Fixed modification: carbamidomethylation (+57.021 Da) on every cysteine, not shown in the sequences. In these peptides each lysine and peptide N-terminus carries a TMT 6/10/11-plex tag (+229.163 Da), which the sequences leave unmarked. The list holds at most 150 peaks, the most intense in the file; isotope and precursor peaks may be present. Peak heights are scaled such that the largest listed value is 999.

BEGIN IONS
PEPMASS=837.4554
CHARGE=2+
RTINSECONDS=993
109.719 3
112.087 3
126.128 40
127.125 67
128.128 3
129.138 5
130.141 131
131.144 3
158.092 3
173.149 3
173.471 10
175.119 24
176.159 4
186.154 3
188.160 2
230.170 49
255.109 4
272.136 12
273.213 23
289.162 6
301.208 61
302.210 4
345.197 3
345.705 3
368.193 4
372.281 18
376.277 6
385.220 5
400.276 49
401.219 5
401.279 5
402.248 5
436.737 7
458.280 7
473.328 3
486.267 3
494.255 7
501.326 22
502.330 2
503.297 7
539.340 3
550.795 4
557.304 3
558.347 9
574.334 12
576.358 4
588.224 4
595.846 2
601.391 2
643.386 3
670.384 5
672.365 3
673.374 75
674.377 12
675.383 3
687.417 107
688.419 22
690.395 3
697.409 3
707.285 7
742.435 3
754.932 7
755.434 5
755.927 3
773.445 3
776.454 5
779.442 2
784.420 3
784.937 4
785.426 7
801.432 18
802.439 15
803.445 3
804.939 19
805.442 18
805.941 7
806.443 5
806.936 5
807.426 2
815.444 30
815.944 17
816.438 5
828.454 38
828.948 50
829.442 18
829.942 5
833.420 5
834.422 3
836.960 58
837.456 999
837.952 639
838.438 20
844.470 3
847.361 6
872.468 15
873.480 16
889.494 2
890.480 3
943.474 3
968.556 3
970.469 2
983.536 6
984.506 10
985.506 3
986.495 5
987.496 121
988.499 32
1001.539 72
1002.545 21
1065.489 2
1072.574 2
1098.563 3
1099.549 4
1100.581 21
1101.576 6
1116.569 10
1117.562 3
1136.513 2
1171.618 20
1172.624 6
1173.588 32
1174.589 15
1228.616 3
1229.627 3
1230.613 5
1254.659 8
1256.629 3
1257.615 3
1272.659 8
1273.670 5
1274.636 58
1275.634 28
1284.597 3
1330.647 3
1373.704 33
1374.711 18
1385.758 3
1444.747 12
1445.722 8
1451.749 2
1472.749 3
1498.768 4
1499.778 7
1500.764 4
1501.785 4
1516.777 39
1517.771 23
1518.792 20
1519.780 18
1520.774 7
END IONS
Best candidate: AVTGDQADIATLNR
Estimated probability: 99%
Modified residues: only the fixed ones; Calculated mass: 1672.8947 Da; Intensity explained: 85%; Backbone bonds with an ion: 13 of 13; Protein's organism: Chlamydomonas reinhardtii
Annotated peaks:
175.12	y1
289.16	y2
402.25	y3
503.30	y4
574.33	y5
687.42	y6
873.48	y8
1001.54	y9
1116.57	y10
1173.59	y11
1274.64	y12
1373.70	y13
301.21	b1
400.28	b2
501.33	b3
558.35	b4
673.37	b5
801.43	b6
872.47	b7
987.50	b8
1100.58	b9
1171.62	b10
1272.66	b11
1385.76	b12
158.09	y1-NH3
272.14	y2-NH3
385.22	y3-NH3
486.27	y4-NH3
557.30	y5-NH3
670.38	y6-NH3
983.54	y9-H2O
984.51	y9-NH3
1098.56	y10-H2O
1099.55	y10-NH3
1256.63	y12-H2O
1257.62	y12-NH3
970.47	b8-NH3
1254.66	b11-H2O
273.21	a1
372.28	a2
473.33	a3
844.47	a7
828.45	precursor-H2O(2+)
828.95	precursor-NH3(2+)
837.46	precursor(2+)
112.09	R-NH3 immonium
230.17	intact tag
126.13	reporter
127.13	reporter
128.13	reporter
129.14	reporter
130.14	reporter
131.14	reporter
302.21	b1 13C
401.28	b2 13C
502.33	b3 13C
674.38	b5 13C
675.38	b5 13C2
688.42	y6 13C
802.44	b6 13C
803.45	b6 13C2
829.44	precursor-NH3(2+) 13C
829.94	precursor-NH3(2+) 13C2
837.95	precursor(2+) 13C
985.51	y9-NH3 13C
988.50	b8 13C
1002.55	y9 13C
1101.58	b9 13C
1172.62	b10 13C
1174.59	y11 13C
1273.67	b11 13C
1275.63	y12 13C
1374.71	y13 13C

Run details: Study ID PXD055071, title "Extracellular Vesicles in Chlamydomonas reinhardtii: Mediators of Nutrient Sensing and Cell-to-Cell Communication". In terms of species, the sample is from Chlamydomonas reinhardtii. Sample conditions: material: extracellular vesicles from culture medium. Proteins were digested with trypsin. MS2 spectra: HCD, acquired on Orbitrap Fusion.